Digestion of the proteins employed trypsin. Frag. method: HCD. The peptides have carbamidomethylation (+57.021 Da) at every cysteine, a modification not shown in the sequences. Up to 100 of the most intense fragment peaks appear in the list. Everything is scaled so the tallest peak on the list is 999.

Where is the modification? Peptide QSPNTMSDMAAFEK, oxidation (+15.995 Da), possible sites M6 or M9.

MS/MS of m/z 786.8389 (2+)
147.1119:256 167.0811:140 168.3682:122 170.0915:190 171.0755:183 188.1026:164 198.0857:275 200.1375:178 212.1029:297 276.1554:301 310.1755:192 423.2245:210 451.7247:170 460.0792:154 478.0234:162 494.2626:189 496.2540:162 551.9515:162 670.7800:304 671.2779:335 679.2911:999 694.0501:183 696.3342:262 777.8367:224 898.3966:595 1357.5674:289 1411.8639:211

The site that agrees with y6+ at 696.3342 and y8+ at 898.3966 is M6 and not M9. The modification is assigned to M6: QSPNTM[+15.9949]SDMAAFEK.

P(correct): 99%
Peaks accounted for: 679.2911 = y12++ | 898.3966 = y8+ | 671.2779 = y12-NH3++ isotope | 670.7800 = y12-NH3++ | 276.1554 = y2+ | 212.1029 = internal-PN | 1357.5674 = y12+ | 198.0857 = b2-H2O+ | 696.3342 = y6+ | 147.1119 = y1+ | 777.8367 = precursor-H2O++ | 423.2245 = y3+ | 494.2626 = y4+ | 188.1026 = a2+